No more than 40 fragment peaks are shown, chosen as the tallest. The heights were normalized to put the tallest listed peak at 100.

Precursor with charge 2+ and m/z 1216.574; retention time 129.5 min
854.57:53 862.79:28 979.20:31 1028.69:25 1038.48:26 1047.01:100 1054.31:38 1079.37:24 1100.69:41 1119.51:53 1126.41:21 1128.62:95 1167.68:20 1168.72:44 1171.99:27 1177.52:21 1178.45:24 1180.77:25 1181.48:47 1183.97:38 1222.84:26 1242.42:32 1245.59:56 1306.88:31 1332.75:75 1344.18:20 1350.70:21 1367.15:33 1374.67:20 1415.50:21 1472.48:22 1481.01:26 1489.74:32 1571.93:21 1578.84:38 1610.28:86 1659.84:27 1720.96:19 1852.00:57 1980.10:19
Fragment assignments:
* 1245.59 = y10
* 1332.75 = y11
* 1578.84 = y13
* 854.57 = b8
* 1100.69 = b10
* 1350.70 = b12
* 1720.96 = b15
* 1852.00 = b16
* 1980.10 = b17
Possible identities:
1. GVDLDQLLDMSYEQLMQLYSA, 90%
Calculated monoisotopic mass: 2431.1287 Da
Explained intensity: 26%
Bonds covered: 7 of 20
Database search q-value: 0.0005
Protein match: Small ribosomal subunit protein uS19 (RPS15, P62841)
Organism: Homo sapiens
Order taken from the database: G1-L8, D9-M10, E13-L15, L18-A21

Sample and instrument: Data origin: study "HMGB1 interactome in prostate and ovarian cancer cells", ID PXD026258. Taxon: Homo sapiens. Sample conditions: material: cancer cells. The digesting enzyme was trypsin. Fragmentation was carried out by CID, with LTQ Orbitrap Velos as the instrument. Fragment m/z values are accurate only to about 0.5.